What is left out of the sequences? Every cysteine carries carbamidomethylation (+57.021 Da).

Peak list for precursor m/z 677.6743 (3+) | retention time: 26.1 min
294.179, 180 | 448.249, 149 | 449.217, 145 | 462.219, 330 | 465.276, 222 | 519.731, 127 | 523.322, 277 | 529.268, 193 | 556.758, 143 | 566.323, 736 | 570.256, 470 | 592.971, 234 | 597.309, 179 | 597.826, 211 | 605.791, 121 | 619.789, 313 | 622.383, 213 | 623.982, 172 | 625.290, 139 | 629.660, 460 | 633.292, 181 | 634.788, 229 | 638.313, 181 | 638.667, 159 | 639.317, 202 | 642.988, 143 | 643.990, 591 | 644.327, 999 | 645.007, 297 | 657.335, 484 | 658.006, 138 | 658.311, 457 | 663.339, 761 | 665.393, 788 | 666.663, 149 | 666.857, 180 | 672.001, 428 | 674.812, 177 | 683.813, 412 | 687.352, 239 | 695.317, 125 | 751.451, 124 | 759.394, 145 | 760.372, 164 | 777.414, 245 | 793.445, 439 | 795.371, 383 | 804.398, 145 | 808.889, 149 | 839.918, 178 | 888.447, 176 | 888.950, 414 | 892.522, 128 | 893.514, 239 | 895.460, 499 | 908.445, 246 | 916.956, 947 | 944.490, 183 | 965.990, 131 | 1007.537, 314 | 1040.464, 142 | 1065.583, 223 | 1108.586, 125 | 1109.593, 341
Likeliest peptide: TPGPAAYHQTDVQVTK(carb)FK [90%]
Mods: carbamylation on K16; Elemental formula: C91H139N25O28; Calculated mass: 2030.0221 Da; Error: -10.4 ppm; Cleavages seen: 15 of 17; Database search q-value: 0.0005; Precursor neutral mass: 2030.001 Da; Order not shown by the fragments: A6-Y7, F17-K18
Matched peaks: y2 at 294.179, y3-17 at 448.249, b9^2 at 462.219, y3 at 465.276, y4 at 566.323, b11^2 at 570.256, b12^2 at 619.789, y17^3 at 643.990, y17^3 M+1 at 644.327, b7 at 658.311, y5 at 665.393, precursor-17^3 at 672.001, b13-18^2 at 674.812, b13^2 at 683.813, y11^2 at 687.352, y12-17^2 at 760.372, y6 at 793.445, b8 at 795.371, y13^2 at 804.398, y14^2 at 839.918, y15^2 at 888.447, y7 at 892.522, y16-17^2 at 908.445, y16^2 at 916.956, y8 at 1007.537, y9 at 1108.586

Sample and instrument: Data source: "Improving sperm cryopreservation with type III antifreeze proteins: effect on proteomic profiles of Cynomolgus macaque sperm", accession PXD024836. Conditions of this sample: organism: Macaca fascicularis; material: sperm. Digest: trypsin. The instrument in this experiment was timsTOF Pro.